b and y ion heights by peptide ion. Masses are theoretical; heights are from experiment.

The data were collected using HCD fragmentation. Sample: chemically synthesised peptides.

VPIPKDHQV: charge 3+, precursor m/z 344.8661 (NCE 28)
{118.086, 2} [y1]
{197.128, 1} [b2]
{246.145, 3} [y2]
{362.193, 29} [y6^2]
{383.204, 9} [y3]
{418.735, 4} [y7^2]
{467.261, 3} [y8^2]
{498.231, 8} [y4]
{626.326, 6} [y5]
{723.378, 100} [y6]
{836.462, 3} [y7]

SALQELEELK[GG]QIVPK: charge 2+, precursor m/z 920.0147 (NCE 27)
{147.113, 4} [y1]
{159.076, 3} [b2]
{244.166, 100} [y2]
{272.160, 9} [b3]
{343.234, 28} [y3]
{400.219, 8} [b4]
{456.318, 6} [y4]
{529.262, 14} [b5]
{584.377, 15} [y5]
{628.330, 1} [b10^2]
{642.346, 9} [b6]
{692.359, 4} [b11^2]
{720.409, 2} [y11^2]
{748.901, 2} [b12^2]
{771.388, 7} [b7]
{784.438, 7} [y12^2]
{826.515, 18} [y6]
{840.980, 12} [y13^2]
{900.431, 15} [b8]
{939.599, 14} [y7]
{1013.515, 13} [b9]
{1068.641, 23} [y8]
{1197.684, 30} [y9]
{1255.653, 6} [b10]
{1310.768, 21} [y10]
{1383.711, 5} [b11]
{1439.810, 19} [y11]
{1496.796, 11} [b12]
{1567.869, 5} [y12]
{1595.864, 30} [b13]

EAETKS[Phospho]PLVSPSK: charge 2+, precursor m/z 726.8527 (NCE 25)
{147.113, 6} [y1]
{201.087, 3} [b2]
{234.145, 5} [y2]
{330.130, 6} [b3]
{331.198, 42} [y3]
{418.230, 100} [y4]
{431.177, 6} [b4]
{517.298, 8} [y5]
{559.272, 8} [b5]
{562.292, 22} [y10^2]
{610.284, 8} [b11^2]
{626.813, 12} [y11^2]
{662.331, 18} [y12^2]
{894.433, 18} [y8]
{936.407, 5} [b8]
{1022.528, 8} [y9]
{1035.476, 21} [b9]
{1122.508, 5} [b10]
{1123.576, 17} [y10]

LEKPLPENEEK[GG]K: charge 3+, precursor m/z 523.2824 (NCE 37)
{147.113, 19} [y1]
{234.644, 3} [b4^2]
{243.134, 38} [b2]
{291.186, 2} [b5^2]
{339.713, 10} [b6^2]
{371.229, 27} [b3]
{389.251, 100} [y2]
{404.234, 5} [b7^2]
{468.282, 43} [b4]
{494.241, 59} [y7^2]
{518.293, 38} [y3]
{550.783, 4} [y8^2]
{581.366, 54} [b5]
{599.309, 4} [y9^2]
{647.336, 35} [y4]
{663.357, 15} [y10^2]
{678.419, 1} [b6]
{711.367, 1} [b11^2]
{727.878, 2} [y11^2]
{761.379, 52} [y5]
{807.461, 8} [b7]
{890.421, 20} [y6]
{921.504, 2} [b8]
{987.474, 60} [y7]
{1100.558, 5} [y8]
{1179.589, 4} [b10]
{1197.611, 16} [y9]

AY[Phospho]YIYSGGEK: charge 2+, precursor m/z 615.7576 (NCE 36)
{147.113, 9} [y1]
{276.155, 4} [y2]
{315.074, 100} [b2]
{333.177, 10} [y3]
{390.198, 25} [y4]
{477.230, 46} [y5]
{478.137, 34} [b3]
{591.221, 1} [b4]
{640.294, 63} [y6]
{753.378, 26} [y7]
{916.441, 29} [y8]
{1159.471, 5} [y9]

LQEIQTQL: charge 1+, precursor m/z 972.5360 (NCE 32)
{242.150, 72} [b2]
{260.160, 11} [y2]
{361.208, 9} [y3]
{371.193, 100} [b3]
{484.277, 20} [b4]
{489.267, 7} [y4]
{602.351, 2} [y5]
{612.335, 6} [b5]
{713.383, 6} [b6]
{841.441, 2} [b7]

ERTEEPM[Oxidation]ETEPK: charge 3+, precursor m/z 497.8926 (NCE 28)
{147.113, 4} [y1]
{244.166, 55} [y2]
{286.151, 3} [b2]
{323.146, 3} [b5^2]
{371.672, 13} [b6^2]
{373.208, 3} [y3]
{387.199, 2} [b3]
{424.197, 100} [y7^2]
{445.190, 6} [b7^2]
{474.256, 17} [y4]
{509.711, 2} [b8^2]
{516.241, 22} [b4]
{560.235, 1} [b9^2]
{603.298, 37} [y5]
{645.284, 90} [b5]
{742.337, 1} [b6]
{750.334, 12} [y6]
{847.387, 11} [y7]
{889.372, 2} [b7]

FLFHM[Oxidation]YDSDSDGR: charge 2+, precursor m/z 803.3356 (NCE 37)
{175.119, 9} [y1]
{232.140, 100} [y2]
{261.160, 27} [b2]
{347.167, 3} [y3]
{408.228, 1} [b3]
{434.199, 38} [y4]
{545.287, 8} [b4]
{549.226, 4} [y5]
{599.725, 8} [y10^2]
{636.258, 52} [y6]
{673.259, 3} [y11^2]
{692.323, 2} [b5]
{729.801, 2} [y12^2]
{751.285, 17} [y7]
{914.349, 52} [y8]
{1061.384, 11} [y9]

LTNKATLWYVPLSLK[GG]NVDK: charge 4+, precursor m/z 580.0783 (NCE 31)
{147.113, 9} [y1]
{215.139, 9} [b2]
{262.140, 4} [y2]
{376.552, 2} [y9^3]
{415.740, 3} [y6^2]
{457.277, 2} [b4]
{459.256, 3} [y7^2]
{464.766, 4} [b8^2]
{475.251, 7} [y4]
{515.798, 2} [y8^2]
{525.956, 3} [y12^3]
{528.314, 9} [b5]
{546.298, 3} [b9^2]
{564.325, 100} [y9^2]
{613.859, 14} [y10^2]
{615.021, 4} [b15^3]
{629.362, 13} [b6]
{695.390, 3} [y11^2]
{717.389, 11} [y5]
{735.407, 2} [y18^3]
{742.446, 19} [b7]
{788.430, 3} [y12^2]
{830.473, 6} [y6]
{917.505, 26} [y7]
{922.027, 3} [b15^2]
{928.525, 10} [b8]
{1030.589, 6} [y8]
{1091.588, 4} [b9]
{1127.642, 32} [y9]

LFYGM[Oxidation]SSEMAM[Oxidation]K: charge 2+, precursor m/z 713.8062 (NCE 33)
{147.113, 26} [y1]
{261.160, 100} [b2]
{294.148, 12} [y2]
{365.185, 12} [y3]
{473.688, 8} [y8^2]
{481.245, 5} [b4]
{496.226, 19} [y4]
{502.198, 4} [y9^2]
{583.730, 26} [y10^2]
{625.268, 16} [y5]
{628.280, 4} [b5]
{657.264, 9} [y11^2]
{712.300, 25} [y6]
{799.332, 50} [y7]
{946.368, 14} [y8]
{1003.389, 80} [y9]
{1166.453, 47} [y10]
{1313.521, 5} [y11]

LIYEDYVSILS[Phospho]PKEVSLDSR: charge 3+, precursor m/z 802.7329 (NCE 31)
{175.119, 10} [y1]
{227.175, 79} [b2]
{262.151, 100} [y2]
{390.239, 14} [b3]
{515.780, 10} [y9^2]
{577.294, 12} [y5]
{676.362, 21} [y6]
{755.879, 67} [y13^2]
{805.405, 44} [y7]
{886.945, 39} [y15^2]
{915.452, 36} [b15^2]
{944.459, 47} [y16^2]
{1008.980, 33} [y17^2]
{1030.553, 68} [y9]
{1090.512, 86} [y18^2]
{1197.551, 13} [y10]

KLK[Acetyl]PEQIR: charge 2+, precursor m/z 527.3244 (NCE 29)
{175.119, 7} [y1]
{242.186, 6} [b2]
{321.682, 1} [y5^2]
{406.735, 17} [y6^2]
{412.292, 25} [b3]
{416.262, 4} [y3]
{463.277, 5} [y7^2]
{545.304, 2} [y4]
{638.387, 2} [b5]
{642.357, 100} [y5]
{766.446, 2} [b6]
{812.462, 43} [y6]
{879.530, 2} [b7]
{925.547, 31} [y7]

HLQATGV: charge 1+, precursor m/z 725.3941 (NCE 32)
{175.108, 7} [y2]
{251.150, 100} [b2]
{276.155, 12} [y3]
{347.193, 7} [y4]
{379.209, 38} [b3]
{450.246, 42} [b4]
{475.251, 17} [y5]
{551.294, 21} [b5]
{588.335, 5} [y6]
{608.315, 9} [b6]

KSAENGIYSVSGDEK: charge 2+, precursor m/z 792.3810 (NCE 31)
{147.113, 33} [y1]
{216.134, 17} [b2]
{276.155, 83} [y2]
{416.214, 17} [b4]
{448.204, 33} [y4]
{535.236, 83} [y5]
{634.304, 17} [y6]
{700.362, 33} [b7]
{721.336, 50} [y7]
{863.426, 17} [b8]
{884.400, 100} [y8]
{997.484, 17} [y9]
{1049.526, 33} [b10]
{1054.505, 50} [y10]
{1168.548, 50} [y11]
{1308.607, 50} [b13]
{1368.628, 33} [y13]
{1437.649, 17} [b14]
{1455.660, 50} [y14]